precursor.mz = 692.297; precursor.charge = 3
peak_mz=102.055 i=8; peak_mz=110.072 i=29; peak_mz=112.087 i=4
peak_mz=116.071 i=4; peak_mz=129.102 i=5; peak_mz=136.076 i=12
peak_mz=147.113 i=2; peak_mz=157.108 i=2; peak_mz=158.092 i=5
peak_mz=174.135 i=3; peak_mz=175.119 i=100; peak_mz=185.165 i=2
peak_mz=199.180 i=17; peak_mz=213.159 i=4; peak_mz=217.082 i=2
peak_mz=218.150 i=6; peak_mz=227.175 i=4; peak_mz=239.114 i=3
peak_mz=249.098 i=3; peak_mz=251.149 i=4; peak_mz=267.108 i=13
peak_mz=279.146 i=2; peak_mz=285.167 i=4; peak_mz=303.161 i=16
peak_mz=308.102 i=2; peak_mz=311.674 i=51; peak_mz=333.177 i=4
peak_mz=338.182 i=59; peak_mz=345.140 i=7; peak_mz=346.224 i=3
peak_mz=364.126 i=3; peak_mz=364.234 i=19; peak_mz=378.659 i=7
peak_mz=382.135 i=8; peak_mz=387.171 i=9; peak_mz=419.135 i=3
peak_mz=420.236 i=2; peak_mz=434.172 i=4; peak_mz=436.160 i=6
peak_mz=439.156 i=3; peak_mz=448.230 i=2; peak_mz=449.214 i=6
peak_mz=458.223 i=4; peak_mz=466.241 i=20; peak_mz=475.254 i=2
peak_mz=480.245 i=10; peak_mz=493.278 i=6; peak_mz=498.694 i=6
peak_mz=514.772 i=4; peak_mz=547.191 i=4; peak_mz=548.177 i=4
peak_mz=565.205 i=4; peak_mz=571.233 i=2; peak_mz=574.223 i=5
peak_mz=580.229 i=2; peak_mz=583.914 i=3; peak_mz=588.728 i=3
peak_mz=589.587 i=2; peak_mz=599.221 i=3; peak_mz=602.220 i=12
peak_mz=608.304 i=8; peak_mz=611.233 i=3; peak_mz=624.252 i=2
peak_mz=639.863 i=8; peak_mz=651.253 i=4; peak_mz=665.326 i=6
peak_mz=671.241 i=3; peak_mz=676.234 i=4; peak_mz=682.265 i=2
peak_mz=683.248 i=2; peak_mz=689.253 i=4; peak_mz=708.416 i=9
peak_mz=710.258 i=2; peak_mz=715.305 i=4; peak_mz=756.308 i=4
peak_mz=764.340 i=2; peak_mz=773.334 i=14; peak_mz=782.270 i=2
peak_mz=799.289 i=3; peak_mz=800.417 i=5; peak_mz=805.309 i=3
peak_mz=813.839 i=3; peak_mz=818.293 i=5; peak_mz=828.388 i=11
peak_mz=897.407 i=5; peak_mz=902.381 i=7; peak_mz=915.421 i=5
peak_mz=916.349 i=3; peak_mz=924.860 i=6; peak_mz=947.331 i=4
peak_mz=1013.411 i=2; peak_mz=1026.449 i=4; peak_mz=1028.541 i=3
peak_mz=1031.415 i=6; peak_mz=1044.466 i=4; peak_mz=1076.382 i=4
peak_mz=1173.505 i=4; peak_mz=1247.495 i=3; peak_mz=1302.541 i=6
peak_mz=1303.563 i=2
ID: IIHEDGYSEEEC(triox)RQYR
Probability: 90%
Calculated monoisotopic mass: 2073.8698 Da
Intensity explained: 73%
Bond coverage: 14 of 15
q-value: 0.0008
Organism: Mus musculus
Precursor neutral mass: 2073.869 Da
Stretches of unproven order: none
Fragment ions:
immonium E: 102.055
immonium H: 110.072
immonium R-NH3: 112.087
immonium Y: 136.076
y1-H2O: 157.108
y1-NH3: 158.092
y1: 175.119
a2: 199.180
internal SE: 217.082
b2: 227.175
internal HE-CO: 239.114
internal HE-H2O: 249.098
internal IH: 251.149
internal HE: 267.108
internal RQ: 285.167
y4-NH3++: 303.161
internal C(triox)R: 308.102
y4++: 311.674
y2: 338.182
b3-H2O: 346.224
internal HED-H2O: 364.126
b3: 364.234
y5-NH3++: 378.659
internal HED: 382.135
y5++: 387.171
internal C(triox)RQ: 436.160
internal HEDG: 439.156
y3-H2O: 448.230
y3-NH3: 449.214
y3: 466.241
b4: 493.278
internal EC(triox)RQ: 565.205
internal C(triox)RQY: 599.221
b5: 608.304
y9++: 624.252
b6: 665.326
y5-NH3: 756.308
y5: 773.334
b7: 828.388
b8-H2O: 897.407
y6: 902.381
b8: 915.421
y14-NH3++: 916.349
y14++: 924.860
y7-H2O: 1013.411
b9-H2O: 1026.449
y7: 1031.415
b9: 1044.466
b10: 1173.505
y9: 1247.495
b11: 1302.541

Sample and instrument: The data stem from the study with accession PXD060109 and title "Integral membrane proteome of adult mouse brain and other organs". Organism: Mus musculus. The sample: genotype: wild type; material: forebrain; extract: integral membrane fraction (carbonate-extracted); time: adult. The sample was digested using trypsin.